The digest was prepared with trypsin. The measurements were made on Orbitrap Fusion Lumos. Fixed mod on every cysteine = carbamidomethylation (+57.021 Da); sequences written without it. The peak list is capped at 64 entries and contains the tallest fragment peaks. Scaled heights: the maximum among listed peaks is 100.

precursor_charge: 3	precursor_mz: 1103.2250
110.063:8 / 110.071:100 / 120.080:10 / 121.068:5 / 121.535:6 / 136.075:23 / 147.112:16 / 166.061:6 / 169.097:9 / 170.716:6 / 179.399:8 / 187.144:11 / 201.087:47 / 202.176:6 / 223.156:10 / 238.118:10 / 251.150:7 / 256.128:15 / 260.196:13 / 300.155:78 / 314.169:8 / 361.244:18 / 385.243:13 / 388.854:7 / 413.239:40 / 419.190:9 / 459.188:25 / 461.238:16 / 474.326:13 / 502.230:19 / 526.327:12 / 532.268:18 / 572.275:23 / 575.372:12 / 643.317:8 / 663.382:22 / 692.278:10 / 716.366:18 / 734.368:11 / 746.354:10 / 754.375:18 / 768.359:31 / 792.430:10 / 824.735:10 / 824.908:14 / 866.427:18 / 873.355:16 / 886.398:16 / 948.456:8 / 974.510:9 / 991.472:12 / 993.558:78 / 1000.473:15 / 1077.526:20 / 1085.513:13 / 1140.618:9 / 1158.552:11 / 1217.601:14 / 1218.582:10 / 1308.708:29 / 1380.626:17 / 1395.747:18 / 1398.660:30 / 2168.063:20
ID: AEVLIHNNADGTYHITYSPAFPGTYTITIK
Estimated probability: 99%
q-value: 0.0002
Measured neutral mass: 3306.653 Da
Order not fixed by the main ion series: A1-E2, N7-D10, G11-Y13, T16-Y17, P19-A20, P22-Y25
Fragment annotation: 147.112 (y1); 260.196 (y2); 361.244 (y3); 474.326 (y4); 575.372 (y5); 993.558 (y9); 1140.618 (y10); 1308.708 (y12); 1395.747 (y13); 201.087 (b2); 300.155 (b3); 413.239 (b4); 526.327 (b5); 663.382 (b6); 1077.526 (b10); 1398.660 (b13); 768.359 (b14++); 824.908 (b15++); 1000.473 (b18++); 2168.063 (b20); 1217.601 (b12-H2O); 1218.582 (b12-NH3); 866.427 (b16-H2O++); 948.456 (b17-NH3++); 991.472 (b18-H2O++); 385.243 (a4); 169.097 (int PA); 223.156 (int IH-CO); 238.118 (int SPA-H2O); 251.150 (int IH); 256.128 (int SPA); 419.190 (int YSPA); 110.071 (immonium H); 120.080 (immonium F); 136.075 (immonium Y)